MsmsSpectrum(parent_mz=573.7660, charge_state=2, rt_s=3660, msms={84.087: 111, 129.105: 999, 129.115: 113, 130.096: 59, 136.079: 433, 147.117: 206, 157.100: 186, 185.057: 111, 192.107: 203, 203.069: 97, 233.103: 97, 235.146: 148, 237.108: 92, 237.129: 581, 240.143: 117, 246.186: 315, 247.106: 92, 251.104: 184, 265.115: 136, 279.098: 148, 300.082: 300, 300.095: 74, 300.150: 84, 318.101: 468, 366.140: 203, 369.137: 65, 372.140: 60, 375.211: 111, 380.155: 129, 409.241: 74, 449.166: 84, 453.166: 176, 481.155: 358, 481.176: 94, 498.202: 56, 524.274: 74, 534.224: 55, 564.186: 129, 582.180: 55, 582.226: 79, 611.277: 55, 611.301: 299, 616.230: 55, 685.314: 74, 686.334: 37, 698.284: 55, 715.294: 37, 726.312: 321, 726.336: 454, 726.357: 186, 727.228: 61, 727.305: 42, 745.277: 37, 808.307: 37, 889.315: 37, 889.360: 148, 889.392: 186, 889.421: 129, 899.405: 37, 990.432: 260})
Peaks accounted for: 129.105: a2 | 409.241: y3 | 481.155: int YDSD | 524.274: y4 | 611.301: y5 | 726.336: y6 | 889.392: y7 | 990.432: y8
ID: GVTYDSDYVK (confidence 0.99)
Elemental formula: C51H75N11O19; Precursor mass error: -5.8 ppm; Share of listed intensity explained: 28%; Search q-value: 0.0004

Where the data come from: Conditions of this sample: organism: Helicobacter pylori. Cleavage enzyme: trypsin.